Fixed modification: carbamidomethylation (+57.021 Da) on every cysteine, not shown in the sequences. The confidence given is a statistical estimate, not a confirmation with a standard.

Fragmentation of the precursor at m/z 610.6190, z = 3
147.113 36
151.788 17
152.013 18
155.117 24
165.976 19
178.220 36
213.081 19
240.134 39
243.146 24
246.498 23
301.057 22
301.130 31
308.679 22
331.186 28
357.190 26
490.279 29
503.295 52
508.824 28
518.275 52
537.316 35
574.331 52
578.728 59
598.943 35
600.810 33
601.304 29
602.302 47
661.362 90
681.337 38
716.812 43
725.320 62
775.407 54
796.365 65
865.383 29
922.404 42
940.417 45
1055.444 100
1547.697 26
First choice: N(-17.03)GLIHYDSGDNSANNKK, 0.70
What each peak is: 147.113 is y1, 240.134 is a3, 243.146 is int. NK, 301.130 is int. HY, 331.186 is y6^2, 357.190 is int. NNK, 490.279 is a5, 503.295 is y4, 518.275 is b5, 574.331 is y5, 661.362 is y6, 681.337 is b6, 716.812 is y13-NH3^2, 725.320 is y13^2, 775.407 is y7, 796.365 is b7, 865.383 is b8-H2O, 922.404 is b9-H2O, 940.417 is b9, 1055.444 is b10

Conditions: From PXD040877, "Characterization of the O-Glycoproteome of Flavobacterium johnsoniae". The sample material stems from Flavobacterium johnsoniae UW101. Experimental condition: strain: UW101; extract: SDS-PAGE gel bands, trypsin digest. Protease used: trypsin. Which instrument? Orbitrap Fusion Lumos.